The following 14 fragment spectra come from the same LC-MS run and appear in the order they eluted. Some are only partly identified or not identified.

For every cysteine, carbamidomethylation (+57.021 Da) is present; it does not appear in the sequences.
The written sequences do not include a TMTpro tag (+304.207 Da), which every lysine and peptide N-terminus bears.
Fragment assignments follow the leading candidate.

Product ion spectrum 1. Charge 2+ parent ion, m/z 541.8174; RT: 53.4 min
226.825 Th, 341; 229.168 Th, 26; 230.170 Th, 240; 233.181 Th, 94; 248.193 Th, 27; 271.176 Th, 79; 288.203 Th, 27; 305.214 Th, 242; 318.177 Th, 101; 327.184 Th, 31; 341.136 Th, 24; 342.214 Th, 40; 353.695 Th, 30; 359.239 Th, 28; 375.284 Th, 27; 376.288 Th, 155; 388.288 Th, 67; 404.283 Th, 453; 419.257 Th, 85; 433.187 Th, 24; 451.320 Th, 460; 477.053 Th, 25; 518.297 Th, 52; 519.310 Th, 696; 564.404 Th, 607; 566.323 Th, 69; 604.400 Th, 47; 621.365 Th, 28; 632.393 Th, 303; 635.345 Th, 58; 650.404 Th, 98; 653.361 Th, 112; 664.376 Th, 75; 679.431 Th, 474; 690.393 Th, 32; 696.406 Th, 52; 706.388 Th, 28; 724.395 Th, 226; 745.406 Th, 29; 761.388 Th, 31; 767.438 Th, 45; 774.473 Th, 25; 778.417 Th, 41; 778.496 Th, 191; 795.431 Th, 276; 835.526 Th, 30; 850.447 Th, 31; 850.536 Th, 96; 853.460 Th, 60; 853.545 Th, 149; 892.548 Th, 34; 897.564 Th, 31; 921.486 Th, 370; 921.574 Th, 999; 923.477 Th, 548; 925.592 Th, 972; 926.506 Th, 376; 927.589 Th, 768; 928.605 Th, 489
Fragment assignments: y2 = 288.203, y3 = 359.239, y6 = 664.376, b1 = 419.257, b2 = 566.323, b3 = 653.361, b4 = 724.395, b5 = 795.431, y2-NH3 = 271.176, y3-NH3 = 342.214, b3-H2O = 635.345, b4-H2O = 706.388, a5 = 767.438, intact tag = 305.214
Sequence: NFSAALR 90%

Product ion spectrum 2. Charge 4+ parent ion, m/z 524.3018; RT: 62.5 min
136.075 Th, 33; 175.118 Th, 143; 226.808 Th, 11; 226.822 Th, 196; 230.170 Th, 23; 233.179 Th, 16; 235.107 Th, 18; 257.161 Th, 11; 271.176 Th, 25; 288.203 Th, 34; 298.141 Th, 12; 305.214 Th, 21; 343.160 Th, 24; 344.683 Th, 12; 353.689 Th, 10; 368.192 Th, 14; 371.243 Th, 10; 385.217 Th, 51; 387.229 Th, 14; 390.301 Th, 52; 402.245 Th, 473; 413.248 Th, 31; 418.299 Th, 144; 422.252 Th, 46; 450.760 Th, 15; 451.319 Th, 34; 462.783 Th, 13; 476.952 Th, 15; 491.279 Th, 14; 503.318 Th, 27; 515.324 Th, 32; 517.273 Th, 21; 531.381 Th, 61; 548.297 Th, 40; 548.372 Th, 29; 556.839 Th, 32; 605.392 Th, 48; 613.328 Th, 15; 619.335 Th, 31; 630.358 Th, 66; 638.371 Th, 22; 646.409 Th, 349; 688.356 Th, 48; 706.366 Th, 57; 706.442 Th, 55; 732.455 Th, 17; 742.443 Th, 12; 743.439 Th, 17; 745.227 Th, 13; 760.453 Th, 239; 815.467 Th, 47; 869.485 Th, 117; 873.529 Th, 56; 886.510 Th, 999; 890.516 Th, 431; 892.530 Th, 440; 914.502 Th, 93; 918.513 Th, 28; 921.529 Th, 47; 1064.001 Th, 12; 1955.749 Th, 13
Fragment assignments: y1 = 451.319, y2 = 548.372, y3 = 605.392, y4 = 706.442, y5^2 = 422.252, y8^2 = 556.839, y9^2 = 638.371, b2 = 491.279, b3 = 548.297, b4 = 619.335, b5 = 706.366, y5-H2O^2 = 413.248, y6-H2O^2 = 462.783, b5-H2O = 688.356, imm Y = 136.075, intact tag = 305.214
Sequence: GEGASLYAVVHTGPK 90%

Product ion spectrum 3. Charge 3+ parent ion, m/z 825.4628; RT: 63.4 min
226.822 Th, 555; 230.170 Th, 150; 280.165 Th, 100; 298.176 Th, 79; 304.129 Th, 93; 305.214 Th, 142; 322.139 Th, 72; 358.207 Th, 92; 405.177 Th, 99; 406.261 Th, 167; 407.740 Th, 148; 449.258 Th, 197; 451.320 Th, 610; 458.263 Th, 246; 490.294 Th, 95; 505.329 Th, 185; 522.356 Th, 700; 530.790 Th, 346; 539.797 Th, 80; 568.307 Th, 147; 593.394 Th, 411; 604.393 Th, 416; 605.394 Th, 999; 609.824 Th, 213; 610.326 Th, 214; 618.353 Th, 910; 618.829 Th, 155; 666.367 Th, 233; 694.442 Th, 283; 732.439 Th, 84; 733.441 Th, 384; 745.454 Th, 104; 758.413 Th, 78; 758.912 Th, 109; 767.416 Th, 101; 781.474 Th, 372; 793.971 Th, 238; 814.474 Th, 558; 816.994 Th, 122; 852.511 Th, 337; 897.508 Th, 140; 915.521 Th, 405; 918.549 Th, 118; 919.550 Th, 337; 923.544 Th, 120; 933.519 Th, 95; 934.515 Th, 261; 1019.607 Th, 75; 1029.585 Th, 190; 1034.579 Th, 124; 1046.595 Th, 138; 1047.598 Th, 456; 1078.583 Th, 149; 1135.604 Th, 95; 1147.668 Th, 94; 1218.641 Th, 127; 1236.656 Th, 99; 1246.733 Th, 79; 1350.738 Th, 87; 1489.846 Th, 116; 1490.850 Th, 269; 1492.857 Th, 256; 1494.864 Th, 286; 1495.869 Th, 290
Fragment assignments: y1 = 451.320, y2 = 522.356, y3 = 593.394, y4 = 694.442, y5 = 781.474, y6 = 852.511, y7 = 923.544, b2 = 490.294, b3 = 618.353, b5 = 814.474, b6 = 915.521, b7 = 1078.583, b8 = 1135.604, b9 = 1236.656, y2-NH3 = 505.329, b6-H2O = 897.508, b9-H2O = 1218.641, PVT-H2O internal = 280.165, PVT internal = 298.176, TYG-H2O internal = 304.129, TYG internal = 322.139, intact tag = 305.214
Sequence: GQQPVTYGTLTTAASTAAK 99%

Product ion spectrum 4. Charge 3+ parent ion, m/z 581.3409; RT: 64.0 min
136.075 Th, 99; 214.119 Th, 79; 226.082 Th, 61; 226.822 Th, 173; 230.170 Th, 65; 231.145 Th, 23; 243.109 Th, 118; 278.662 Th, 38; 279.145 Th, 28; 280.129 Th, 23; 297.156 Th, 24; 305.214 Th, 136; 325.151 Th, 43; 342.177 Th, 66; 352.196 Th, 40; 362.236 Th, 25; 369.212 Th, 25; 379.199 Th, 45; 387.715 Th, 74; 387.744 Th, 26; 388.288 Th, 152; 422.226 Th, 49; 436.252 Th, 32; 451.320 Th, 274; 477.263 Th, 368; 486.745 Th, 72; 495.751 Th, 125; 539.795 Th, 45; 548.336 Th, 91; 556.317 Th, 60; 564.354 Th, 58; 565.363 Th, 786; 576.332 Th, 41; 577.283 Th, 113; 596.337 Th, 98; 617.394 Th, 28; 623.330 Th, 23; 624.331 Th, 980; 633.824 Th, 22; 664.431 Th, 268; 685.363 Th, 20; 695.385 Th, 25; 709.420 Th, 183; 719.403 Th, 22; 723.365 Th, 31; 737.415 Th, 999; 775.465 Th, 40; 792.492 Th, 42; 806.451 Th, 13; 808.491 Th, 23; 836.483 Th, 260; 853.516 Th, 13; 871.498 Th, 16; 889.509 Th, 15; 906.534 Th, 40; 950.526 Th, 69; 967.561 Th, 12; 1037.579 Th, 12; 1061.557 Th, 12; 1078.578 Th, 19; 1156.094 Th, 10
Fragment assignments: y1 = 451.320, y2 = 565.363, y3 = 664.431, y4 = 792.492, y5 = 906.534, b1 = 362.236, b2 = 477.263, b3 = 624.331, b4 = 737.415, b5 = 836.483, b6 = 950.526, b7 = 1078.578, y2-NH3 = 548.336, y4-NH3 = 775.465, y5-NH3 = 889.509, b4-H2O = 719.403, b7-NH3 = 1061.557, a3 = 596.337, a4 = 709.420, a5 = 808.491, VN internal = 214.119, NQ internal = 243.109, VNQ internal = 342.177, intact tag = 305.214
Sequence: GDFIVNQVNK 99%

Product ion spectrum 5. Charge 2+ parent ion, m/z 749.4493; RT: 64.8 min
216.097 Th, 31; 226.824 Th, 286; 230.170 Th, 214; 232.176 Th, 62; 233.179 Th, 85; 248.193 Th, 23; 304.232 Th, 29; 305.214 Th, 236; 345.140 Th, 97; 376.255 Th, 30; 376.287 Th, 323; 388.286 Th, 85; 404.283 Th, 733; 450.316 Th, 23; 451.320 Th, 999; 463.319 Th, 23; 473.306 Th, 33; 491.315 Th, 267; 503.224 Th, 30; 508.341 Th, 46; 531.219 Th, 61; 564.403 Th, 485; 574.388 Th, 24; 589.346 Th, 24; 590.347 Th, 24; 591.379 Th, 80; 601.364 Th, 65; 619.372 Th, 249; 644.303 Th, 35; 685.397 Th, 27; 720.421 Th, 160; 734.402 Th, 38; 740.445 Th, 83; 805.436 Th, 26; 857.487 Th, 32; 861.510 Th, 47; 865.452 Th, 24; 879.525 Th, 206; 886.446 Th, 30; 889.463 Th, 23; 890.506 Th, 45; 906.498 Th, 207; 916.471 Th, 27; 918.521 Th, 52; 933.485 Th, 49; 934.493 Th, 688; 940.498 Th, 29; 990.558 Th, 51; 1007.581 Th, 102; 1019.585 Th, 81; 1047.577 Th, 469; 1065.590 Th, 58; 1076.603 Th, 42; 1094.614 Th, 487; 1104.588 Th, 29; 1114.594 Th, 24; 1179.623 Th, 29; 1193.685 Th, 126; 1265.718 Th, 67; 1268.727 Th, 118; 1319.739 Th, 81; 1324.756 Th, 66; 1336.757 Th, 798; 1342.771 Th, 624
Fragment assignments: y1 = 451.320, y2 = 564.403, y4 = 879.525, y5 = 1007.581, y6 = 1094.614, b1 = 404.283, b2 = 491.315, b3 = 619.372, b5 = 934.493, b6 = 1047.577, y4-H2O = 861.510, y5-NH3 = 990.558, y6-H2O = 1076.603, b2-H2O = 473.306, b3-H2O = 601.364, a1 = 376.287, a2 = 463.319, a3 = 591.379, a5 = 906.498, a6 = 1019.585, p-H2O^2 = 740.445, SQ internal = 216.097, SQE internal = 345.140, SQEW internal = 531.219, intact tag = 305.214
Sequence: VSQEWIK 98%
Apparently also in the isolation window: SPTGSWVGVNTATPNTVVR (3+), giving b3 = 590.347, y6 = 685.397, b5 = 734.402, y8 = 857.487

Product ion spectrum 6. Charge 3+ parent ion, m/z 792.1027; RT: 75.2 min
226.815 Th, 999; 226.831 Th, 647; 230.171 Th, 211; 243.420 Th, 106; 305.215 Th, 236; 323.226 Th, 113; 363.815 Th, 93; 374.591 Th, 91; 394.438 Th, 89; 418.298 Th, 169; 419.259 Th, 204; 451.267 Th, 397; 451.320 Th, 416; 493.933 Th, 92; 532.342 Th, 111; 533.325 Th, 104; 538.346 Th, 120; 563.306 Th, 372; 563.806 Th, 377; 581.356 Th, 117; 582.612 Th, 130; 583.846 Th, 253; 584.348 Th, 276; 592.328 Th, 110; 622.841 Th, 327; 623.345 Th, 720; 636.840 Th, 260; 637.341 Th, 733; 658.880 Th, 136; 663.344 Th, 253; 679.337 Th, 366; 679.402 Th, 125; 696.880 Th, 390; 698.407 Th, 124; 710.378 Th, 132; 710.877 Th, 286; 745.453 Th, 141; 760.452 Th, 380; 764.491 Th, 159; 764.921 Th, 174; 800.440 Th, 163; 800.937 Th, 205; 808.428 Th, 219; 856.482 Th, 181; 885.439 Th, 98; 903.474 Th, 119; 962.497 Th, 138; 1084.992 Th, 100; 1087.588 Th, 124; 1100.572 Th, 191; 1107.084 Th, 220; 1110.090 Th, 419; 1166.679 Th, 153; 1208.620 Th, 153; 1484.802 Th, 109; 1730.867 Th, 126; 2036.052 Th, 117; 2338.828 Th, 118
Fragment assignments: y3 = 451.267, y5 = 663.344, y7 = 1166.679, y7^2 = 583.846, b1 = 419.259, b2 = 532.342, b4 = 760.452, b8 = 1208.620, b10^2 = 856.482, intact tag = 305.215, y7^2 13C = 584.348
Sequence: NLLDMTTDAKPDYIR 90%

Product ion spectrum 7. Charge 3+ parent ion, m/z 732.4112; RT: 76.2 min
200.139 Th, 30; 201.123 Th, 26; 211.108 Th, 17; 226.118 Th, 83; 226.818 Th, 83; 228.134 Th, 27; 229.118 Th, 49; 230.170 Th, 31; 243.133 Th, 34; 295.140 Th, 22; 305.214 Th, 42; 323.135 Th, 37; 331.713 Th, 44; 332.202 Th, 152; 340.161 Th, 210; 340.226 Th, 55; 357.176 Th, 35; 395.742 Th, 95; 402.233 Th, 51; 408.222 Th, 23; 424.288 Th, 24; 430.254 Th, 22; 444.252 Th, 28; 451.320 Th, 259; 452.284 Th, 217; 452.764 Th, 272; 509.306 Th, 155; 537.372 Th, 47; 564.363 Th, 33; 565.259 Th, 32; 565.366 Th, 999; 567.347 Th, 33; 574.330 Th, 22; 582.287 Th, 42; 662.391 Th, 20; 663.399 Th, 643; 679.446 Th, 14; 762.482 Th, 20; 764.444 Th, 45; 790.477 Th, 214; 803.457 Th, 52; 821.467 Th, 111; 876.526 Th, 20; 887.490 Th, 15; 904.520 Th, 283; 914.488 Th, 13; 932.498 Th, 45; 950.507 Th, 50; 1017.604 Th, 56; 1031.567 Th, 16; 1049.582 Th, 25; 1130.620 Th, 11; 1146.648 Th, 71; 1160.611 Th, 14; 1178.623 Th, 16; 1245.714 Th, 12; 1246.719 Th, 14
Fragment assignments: y1 = 451.320, y3 = 663.399, y3^2 = 332.202, y4 = 764.444, y5 = 821.467, y6 = 950.507, y7 = 1049.582, y8 = 1178.623, b1 = 452.284, b2 = 565.366, b4 = 790.477, b5 = 904.520, b6 = 1017.604, b7 = 1146.648, b8 = 1245.714, y5-H2O = 803.457, y5-H2O^2 = 402.233, y6-H2O = 932.498, y7-H2O = 1031.567, y8-H2O = 1160.611, b5-NH3 = 887.490, a1 = 424.288, a2 = 537.372, a4 = 762.482, a5 = 876.526, NI-CO internal = 200.139, EV-CO internal = 201.123, EV-H2O internal = 211.108, PQ internal = 226.118, NI internal = 228.134, EV internal = 229.118, IE internal = 243.133, PQN internal = 340.161, NIE internal = 357.176, PQNIE internal = 582.287, intact tag = 305.214, b8 13C = 1246.719
Sequence: FLPQNIEVEGTPDK 99%

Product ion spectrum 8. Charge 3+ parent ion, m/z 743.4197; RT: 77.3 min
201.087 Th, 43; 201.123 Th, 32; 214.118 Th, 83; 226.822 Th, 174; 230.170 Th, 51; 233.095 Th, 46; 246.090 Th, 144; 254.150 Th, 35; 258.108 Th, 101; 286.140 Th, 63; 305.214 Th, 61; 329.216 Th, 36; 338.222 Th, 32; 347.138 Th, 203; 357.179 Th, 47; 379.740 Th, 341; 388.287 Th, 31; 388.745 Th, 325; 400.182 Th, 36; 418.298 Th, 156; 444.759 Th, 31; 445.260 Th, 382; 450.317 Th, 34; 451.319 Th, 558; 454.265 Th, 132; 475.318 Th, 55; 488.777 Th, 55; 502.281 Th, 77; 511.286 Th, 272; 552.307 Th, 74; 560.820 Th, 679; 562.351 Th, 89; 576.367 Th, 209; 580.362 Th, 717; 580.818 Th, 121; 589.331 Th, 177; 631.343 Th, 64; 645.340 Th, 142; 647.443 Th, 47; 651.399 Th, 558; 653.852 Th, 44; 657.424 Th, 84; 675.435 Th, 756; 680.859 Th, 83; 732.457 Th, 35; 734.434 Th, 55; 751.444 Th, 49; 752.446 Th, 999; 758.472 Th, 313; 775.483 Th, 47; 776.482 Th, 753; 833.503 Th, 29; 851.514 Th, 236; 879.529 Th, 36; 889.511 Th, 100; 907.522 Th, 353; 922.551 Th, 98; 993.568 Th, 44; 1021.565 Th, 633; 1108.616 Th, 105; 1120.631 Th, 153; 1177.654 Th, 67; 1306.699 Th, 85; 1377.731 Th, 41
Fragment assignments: y1 = 451.319, y2 = 580.362, y3 = 651.399, y4 = 752.446, y5 = 851.514, y6 = 922.551, y8 = 1108.616, b1 = 418.298, b2 = 475.318, b3 = 576.367, b4 = 675.435, b5 = 776.482, b6 = 907.522, b7 = 1021.565, b8 = 1120.631, b9 = 1177.654, b10 = 1306.699, b11 = 1377.731, y2-H2O = 562.351, y4-H2O = 734.434, y5-H2O = 833.503, b4-H2O = 657.424, b5-H2O = 758.472, b6-H2O = 889.511, a4 = 647.443, a6 = 879.529, a7 = 993.568, EA internal = 201.087, TV internal = 201.123, NV internal = 214.118, TM internal = 233.095, MN internal = 246.090, GEA internal = 258.108, VGE internal = 286.140, TMN internal = 347.138, VGEA internal = 357.179, NVGE internal = 400.182, intact tag = 305.214
Sequence: IGTVTMNVGEAVTAEK 99%

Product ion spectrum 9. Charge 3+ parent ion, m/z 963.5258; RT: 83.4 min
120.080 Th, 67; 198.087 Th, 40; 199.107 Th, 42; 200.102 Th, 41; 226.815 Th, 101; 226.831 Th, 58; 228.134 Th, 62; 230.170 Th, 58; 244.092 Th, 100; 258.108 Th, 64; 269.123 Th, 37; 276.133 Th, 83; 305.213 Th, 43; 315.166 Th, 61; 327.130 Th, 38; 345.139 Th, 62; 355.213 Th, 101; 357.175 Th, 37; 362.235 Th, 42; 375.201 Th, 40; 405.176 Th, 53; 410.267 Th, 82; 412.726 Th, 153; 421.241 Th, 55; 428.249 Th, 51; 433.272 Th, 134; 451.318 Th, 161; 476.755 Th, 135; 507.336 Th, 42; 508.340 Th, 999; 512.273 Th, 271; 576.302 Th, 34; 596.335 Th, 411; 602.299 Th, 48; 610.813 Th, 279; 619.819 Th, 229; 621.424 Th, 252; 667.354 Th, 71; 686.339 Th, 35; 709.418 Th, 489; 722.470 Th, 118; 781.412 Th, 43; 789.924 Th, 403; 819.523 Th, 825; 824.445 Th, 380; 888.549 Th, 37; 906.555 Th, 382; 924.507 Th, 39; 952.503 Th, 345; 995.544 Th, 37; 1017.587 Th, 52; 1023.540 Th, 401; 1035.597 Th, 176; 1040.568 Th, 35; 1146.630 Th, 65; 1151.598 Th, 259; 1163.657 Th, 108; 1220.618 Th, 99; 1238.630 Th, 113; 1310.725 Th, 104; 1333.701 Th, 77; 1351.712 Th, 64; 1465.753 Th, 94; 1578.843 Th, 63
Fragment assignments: y1 = 451.318, y2 = 508.340, y3 = 621.424, y4 = 722.470, y5 = 819.523, y5^2 = 410.267, y6 = 906.555, y7 = 1035.597, y8 = 1163.657, y9 = 1310.725, b1 = 362.235, b2 = 433.272, b3 = 596.335, b4 = 709.418, b5 = 824.445, b6 = 952.503, b7 = 1023.540, b8 = 1151.598, b9 = 1238.630, b10 = 1351.712, b11 = 1465.753, b12 = 1578.843, y6-H2O = 888.549, y7-H2O = 1017.587, y8-NH3 = 1146.630, y14-H2O^2 = 924.507, b9-H2O = 1220.618, b10-H2O = 1333.701, a7 = 995.544, PT internal = 199.107, QA internal = 200.102, LN internal = 228.134, DQ internal = 244.092, QE internal = 258.108, FQ internal = 276.133, SLN internal = 315.166, QES-H2O internal = 327.130, QES internal = 345.139, IDQ internal = 357.175, NLF internal = 375.201, FQE internal = 405.176, SLNL internal = 428.249, imm F = 120.080, intact tag = 305.213
Sequence: GAYIDQAQSLNLFQESPTIGK 99%

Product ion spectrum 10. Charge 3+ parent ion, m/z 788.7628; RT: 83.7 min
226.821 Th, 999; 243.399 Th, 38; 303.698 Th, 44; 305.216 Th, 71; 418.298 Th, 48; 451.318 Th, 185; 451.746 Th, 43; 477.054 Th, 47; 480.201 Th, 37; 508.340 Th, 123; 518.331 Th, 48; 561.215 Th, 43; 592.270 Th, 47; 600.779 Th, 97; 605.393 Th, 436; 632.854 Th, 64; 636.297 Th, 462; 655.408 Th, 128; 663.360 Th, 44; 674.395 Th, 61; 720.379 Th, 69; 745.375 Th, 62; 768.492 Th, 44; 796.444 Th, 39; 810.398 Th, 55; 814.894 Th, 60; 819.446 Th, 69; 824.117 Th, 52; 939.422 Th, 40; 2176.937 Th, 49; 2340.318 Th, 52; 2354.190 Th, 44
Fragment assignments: y1 = 451.318, y2 = 508.340, y3 = 605.393, b4 = 663.360, b5 = 810.398, intact tag = 305.216
Sequence: AEGTM(ox)EFNALLYVPGK 90%

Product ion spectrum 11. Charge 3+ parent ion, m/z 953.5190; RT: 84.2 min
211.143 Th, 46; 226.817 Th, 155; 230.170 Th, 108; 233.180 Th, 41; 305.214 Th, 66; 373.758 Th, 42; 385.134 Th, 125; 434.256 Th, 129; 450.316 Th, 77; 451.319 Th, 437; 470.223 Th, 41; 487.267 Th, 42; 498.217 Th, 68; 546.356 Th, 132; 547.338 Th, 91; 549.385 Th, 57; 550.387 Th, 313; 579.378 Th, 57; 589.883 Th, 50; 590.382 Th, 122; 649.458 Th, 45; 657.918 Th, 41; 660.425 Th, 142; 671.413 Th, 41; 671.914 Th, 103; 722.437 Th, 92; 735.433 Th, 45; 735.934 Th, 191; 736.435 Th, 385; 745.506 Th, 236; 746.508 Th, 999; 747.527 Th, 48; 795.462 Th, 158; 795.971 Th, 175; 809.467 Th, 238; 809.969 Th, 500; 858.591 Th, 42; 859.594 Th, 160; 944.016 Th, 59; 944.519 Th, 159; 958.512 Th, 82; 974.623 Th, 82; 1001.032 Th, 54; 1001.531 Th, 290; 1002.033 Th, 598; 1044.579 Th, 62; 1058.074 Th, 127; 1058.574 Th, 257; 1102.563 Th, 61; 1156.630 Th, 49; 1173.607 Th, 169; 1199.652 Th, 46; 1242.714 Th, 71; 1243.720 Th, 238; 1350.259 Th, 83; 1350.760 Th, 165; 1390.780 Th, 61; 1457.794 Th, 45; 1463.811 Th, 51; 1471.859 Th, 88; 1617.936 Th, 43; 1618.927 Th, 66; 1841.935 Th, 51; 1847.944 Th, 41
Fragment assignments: y1 = 451.319, y2 = 579.378, y4 = 795.462, y5 = 958.512, y8 = 1199.652, b2 = 546.356, b7 = 1102.563, b8 = 1173.607, y10-H2O = 1457.794, intact tag = 305.214
Sequence: LQPDNTEAPLYIGALYSEQK 90%

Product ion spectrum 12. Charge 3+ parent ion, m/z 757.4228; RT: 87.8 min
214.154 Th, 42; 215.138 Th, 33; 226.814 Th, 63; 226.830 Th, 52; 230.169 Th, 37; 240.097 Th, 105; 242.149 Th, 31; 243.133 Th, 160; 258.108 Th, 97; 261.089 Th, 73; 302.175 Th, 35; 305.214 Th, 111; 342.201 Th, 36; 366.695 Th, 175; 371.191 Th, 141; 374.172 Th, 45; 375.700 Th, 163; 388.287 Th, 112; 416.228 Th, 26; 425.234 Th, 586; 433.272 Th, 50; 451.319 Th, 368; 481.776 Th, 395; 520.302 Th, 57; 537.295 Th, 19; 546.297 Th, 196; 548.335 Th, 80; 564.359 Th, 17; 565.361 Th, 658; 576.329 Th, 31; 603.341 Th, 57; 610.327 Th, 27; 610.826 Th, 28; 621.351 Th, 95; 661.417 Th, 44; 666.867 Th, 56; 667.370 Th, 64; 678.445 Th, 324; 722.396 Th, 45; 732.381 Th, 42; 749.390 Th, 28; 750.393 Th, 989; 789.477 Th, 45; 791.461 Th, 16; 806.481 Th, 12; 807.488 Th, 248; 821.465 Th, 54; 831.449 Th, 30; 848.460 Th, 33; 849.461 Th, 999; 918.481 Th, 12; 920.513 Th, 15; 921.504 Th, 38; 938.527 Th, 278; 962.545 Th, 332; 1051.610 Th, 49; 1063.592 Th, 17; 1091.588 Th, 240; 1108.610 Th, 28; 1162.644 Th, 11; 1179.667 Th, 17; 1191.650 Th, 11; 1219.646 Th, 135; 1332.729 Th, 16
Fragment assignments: y1 = 451.319, y2 = 565.361, y3 = 678.445, y4 = 807.488, y5 = 938.527, y6 = 1051.610, y7 = 1179.667, b2 = 433.272, b3 = 520.302, b4 = 621.351, b5 = 750.393, b6 = 849.461, b7 = 962.545, b8 = 1091.588, b9 = 1219.646, b10 = 1332.729, y2-NH3 = 548.335, y3-NH3 = 661.417, y4-H2O = 789.477, y5-H2O = 920.513, y5-NH3 = 921.504, y7-NH3 = 1162.644, b4-H2O = 603.341, b5-H2O = 732.381, b6-H2O = 831.449, a5 = 722.396, a6 = 821.465, a8 = 1063.592, a9 = 1191.650, QI-CO internal = 214.154, LE-CO internal = 215.138, EQ-H2O internal = 240.097, QI internal = 242.149, LE internal = 243.133, EQ internal = 258.108, ME internal = 261.089, EVL internal = 342.201, LEQ internal = 371.191, IME internal = 374.172, intact tag = 305.214
Sequence: GASTEVLEQIMELNK 99%

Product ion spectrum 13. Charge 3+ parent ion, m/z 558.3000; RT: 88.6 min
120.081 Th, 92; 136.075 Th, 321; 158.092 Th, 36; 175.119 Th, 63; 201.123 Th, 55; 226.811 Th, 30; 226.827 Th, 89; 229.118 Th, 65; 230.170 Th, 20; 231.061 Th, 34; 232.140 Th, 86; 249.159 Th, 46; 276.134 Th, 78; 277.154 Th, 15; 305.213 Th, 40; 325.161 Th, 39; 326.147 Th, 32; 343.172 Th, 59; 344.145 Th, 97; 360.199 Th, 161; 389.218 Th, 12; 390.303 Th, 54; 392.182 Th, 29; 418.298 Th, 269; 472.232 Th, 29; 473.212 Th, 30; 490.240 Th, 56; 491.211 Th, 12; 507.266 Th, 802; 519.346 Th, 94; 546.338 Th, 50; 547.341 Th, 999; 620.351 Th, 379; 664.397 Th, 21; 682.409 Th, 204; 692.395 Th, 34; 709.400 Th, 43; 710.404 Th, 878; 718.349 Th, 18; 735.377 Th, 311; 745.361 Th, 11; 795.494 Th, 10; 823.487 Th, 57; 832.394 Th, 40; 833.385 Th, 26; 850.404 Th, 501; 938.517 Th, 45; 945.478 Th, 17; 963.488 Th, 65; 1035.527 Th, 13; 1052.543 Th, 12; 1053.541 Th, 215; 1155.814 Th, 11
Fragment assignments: y1 = 175.119, y2 = 232.140, y3 = 360.199, y4 = 507.266, y5 = 620.351, y6 = 735.377, y7 = 850.404, y8 = 963.488, b1 = 418.298, b2 = 547.341, b3 = 710.404, b4 = 823.487, b5 = 938.517, b6 = 1053.541, y1-NH3 = 158.092, y3-NH3 = 343.172, y4-NH3 = 490.240, y6-NH3 = 718.349, y7-H2O = 832.394, y7-NH3 = 833.385, y8-H2O = 945.478, b3-H2O = 692.395, b6-H2O = 1035.527, a1 = 390.303, a2 = 519.346, a3 = 682.409, a4 = 795.494, LD-CO internal = 201.123, LD internal = 229.118, DD internal = 231.061, YL-CO internal = 249.159, FQ internal = 276.134, YL internal = 277.154, LDD internal = 344.145, IFQ internal = 389.218, YLD internal = 392.182, DDIF internal = 491.211, imm F = 120.081, imm Y = 136.075, intact tag = 305.213
Sequence: LEYLDDIFQGR 99%

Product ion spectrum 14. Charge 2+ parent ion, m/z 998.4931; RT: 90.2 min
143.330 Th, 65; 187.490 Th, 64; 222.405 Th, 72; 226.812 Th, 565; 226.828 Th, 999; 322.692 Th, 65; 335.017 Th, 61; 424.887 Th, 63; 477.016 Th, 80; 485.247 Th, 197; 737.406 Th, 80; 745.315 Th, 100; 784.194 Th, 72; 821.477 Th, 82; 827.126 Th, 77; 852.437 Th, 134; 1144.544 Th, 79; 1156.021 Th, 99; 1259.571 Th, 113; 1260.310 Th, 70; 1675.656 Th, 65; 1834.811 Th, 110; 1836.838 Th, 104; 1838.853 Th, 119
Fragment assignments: y3 = 485.247, y9 = 1144.544, y10 = 1259.571, b4 = 737.406, b5 = 852.437
Sequence: GIFDDMTQAIDFYR 60%

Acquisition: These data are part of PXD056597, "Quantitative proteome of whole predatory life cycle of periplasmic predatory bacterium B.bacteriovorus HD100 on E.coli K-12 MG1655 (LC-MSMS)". The sample originates from Bdellovibrio bacteriovorus HD100. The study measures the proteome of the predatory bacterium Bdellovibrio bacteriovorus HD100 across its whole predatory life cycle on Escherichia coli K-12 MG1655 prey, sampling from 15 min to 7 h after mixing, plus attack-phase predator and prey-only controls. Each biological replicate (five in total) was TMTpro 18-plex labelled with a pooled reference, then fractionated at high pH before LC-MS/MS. Recorded for this sample: strain: HD100 and K-12 MG1655; material: cell pellet; genotype: wild type; medium: Ca/HEPES buffer. The peptides come from proteins digested with trypsin. MS used: Orbitrap Fusion Lumos.